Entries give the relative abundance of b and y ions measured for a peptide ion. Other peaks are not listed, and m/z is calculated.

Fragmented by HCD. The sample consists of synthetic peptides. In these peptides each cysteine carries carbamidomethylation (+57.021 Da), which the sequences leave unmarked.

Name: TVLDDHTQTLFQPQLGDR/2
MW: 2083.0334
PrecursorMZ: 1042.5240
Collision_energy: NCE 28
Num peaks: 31
175.119 19 y1
201.123 9 b2
290.146 2 y2
314.207 1 b3
347.167 16 y3
429.234 1 b4
460.251 9 y4
544.261 4 b5
588.310 4 y5
681.320 22 b6
685.363 100 y6
770.897 34 y13++
782.368 22 b7
813.421 31 y7
828.410 23 y14++
885.924 15 y15++
910.427 18 b8
942.466 37 y16++
960.490 42 y8
992.000 4 y17++
1011.474 17 b9
1073.574 24 y9
1124.558 16 b10
1174.621 29 y10
1271.627 19 b11
1302.680 27 y11
1399.685 38 b12
1403.728 28 y12
1540.787 3 y13
1737.881 1 b15
1909.929 1 b17

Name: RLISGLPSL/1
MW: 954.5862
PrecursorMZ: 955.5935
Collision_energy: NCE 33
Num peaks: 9
219.134 10 y2
270.192 12 b2
316.187 100 y3
383.277 13 b3
429.271 8 y4
470.309 17 b4
527.330 37 b5
640.414 50 b6
824.499 34 b8

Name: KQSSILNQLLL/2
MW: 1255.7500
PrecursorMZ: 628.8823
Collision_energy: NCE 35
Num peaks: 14
132.102 30 y1
245.186 49 y2
257.161 7 b2
329.200 13 b6++
344.193 6 b3
386.222 35 b7++
431.225 6 b4
450.251 60 b8++
506.793 11 b9++
544.309 60 b5
657.393 70 b6
771.436 30 b7
899.495 100 b8
1012.579 54 b9

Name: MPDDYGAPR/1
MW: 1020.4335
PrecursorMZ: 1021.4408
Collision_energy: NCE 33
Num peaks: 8
272.172 7 y2
343.209 2 y3
400.230 2 y4
563.294 100 y5
678.321 53 y6
750.276 9 b7
793.348 22 y7
890.400 3 y8